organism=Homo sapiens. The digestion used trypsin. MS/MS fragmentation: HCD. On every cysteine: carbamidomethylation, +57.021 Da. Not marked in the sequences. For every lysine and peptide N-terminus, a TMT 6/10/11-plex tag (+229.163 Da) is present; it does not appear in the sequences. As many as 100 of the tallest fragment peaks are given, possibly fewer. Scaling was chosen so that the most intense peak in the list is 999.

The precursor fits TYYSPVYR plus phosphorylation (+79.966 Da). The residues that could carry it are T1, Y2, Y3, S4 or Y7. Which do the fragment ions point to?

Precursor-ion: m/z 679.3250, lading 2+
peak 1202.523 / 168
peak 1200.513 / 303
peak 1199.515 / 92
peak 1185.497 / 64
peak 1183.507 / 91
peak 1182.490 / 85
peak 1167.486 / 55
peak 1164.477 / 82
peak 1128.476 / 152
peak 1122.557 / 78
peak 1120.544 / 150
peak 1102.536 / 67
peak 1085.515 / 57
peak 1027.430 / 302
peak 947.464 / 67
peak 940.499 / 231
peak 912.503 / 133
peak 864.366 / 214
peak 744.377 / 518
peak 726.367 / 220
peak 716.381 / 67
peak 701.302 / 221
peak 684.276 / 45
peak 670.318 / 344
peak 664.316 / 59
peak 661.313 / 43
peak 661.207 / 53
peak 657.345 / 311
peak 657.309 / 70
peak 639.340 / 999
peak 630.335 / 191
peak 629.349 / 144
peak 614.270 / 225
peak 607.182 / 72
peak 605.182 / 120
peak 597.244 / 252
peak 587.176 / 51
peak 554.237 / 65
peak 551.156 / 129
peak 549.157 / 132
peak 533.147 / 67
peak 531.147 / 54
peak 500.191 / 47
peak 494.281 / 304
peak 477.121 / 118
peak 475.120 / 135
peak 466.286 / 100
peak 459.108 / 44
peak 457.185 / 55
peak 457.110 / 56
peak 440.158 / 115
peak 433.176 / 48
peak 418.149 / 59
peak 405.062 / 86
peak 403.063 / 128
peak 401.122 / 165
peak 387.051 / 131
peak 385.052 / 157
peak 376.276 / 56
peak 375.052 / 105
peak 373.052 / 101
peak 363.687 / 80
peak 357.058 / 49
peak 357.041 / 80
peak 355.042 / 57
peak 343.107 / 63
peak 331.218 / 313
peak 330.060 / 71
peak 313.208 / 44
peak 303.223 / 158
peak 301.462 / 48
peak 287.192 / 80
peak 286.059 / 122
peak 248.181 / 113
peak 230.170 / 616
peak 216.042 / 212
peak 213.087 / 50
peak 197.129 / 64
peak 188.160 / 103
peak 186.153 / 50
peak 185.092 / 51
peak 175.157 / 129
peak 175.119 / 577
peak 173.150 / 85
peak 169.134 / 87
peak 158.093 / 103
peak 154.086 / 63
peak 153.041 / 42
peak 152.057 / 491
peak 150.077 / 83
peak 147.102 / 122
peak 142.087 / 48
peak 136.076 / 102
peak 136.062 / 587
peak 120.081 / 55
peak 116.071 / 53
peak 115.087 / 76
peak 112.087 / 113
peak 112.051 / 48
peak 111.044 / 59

site: Y7 | peptide: TYYSPVY(ph)R. Ion(s) y4 at 614.270, b4 at 744.377 and b6 at 940.499: match for Y7, no match for S4. Ion evidence (b3 at 657.345, b4 at 744.377 and b6 at 940.499) fits Y7, not Y3. It is Y7, and not Y2, that fits b2 at 494.281, b3 at 657.345 and b4 at 744.377.

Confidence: very high
Peak assignments: 112.087: imm R-NH3 | 136.076: imm Y | 158.093: y1-NH3 | 169.134: PV-CO internal | 175.119: y1 | 185.092: SP internal | 197.129: PV internal | 216.042: imm Y(ph) | 230.170: tag ion | 303.223: a1 | 331.218: b1 | 343.107: VY(ph) internal | 401.122: y2-NH3 | 418.149: y2 | 440.158: PVY(ph) internal | 466.286: a2 | 494.281: b2 | 500.191: y3-NH3 | 597.244: y4-NH3 | 614.270: y4 | 629.349: a3 | 630.335: precursor-H3PO4++ | 639.340: b3-H2O | 657.345: b3 | 670.318: precursor-H2O++ | 684.276: y5-NH3 | 701.302: y5 | 716.381: a4 | 726.367: b4-H2O | 744.377: b4 | 864.366: y6 | 912.503: a6 | 940.499: b6 | 1027.430: y7